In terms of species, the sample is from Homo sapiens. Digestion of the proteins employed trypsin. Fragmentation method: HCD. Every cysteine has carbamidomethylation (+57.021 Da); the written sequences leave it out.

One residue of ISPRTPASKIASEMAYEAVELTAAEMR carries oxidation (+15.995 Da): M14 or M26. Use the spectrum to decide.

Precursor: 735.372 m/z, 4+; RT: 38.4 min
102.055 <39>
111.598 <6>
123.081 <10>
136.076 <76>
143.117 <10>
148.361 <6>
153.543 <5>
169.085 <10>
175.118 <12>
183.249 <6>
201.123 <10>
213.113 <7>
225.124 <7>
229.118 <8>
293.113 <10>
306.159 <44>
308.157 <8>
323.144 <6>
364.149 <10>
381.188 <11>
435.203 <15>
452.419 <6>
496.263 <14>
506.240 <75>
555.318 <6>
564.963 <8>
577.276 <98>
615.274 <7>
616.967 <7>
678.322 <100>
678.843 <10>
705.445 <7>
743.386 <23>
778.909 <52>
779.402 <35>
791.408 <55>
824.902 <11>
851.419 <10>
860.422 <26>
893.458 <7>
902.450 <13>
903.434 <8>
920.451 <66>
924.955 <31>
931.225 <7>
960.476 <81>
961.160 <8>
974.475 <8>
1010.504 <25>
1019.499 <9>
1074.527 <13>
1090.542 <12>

Site = M14; peptide = ISPRTPASKIASEM(+15.99)AYEAVELTAAEMR. M14 accounts for y5 at 577.276, y6 at 678.322 and b18++ at 960.476, which M26 cannot do.

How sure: 0.99
Annotated peaks:
102.055: imm. E
136.076: imm. Y
175.118: y1
201.123: b2
229.118: internal-VE
293.113: internal-YE
306.159: y2
364.149: internal-AYE
435.203: y3
506.240: y4
555.318: b5
577.276: y5
616.967: b17+++
678.322: y6
743.386: b14++
778.909: b15++
791.408: y7
851.419: b16-H2O++
902.450: y8-H2O
903.434: y8-NH3
920.451: y8
924.955: b17++
960.476: b18++
1019.499: y9
1074.527: b20++
1090.542: y10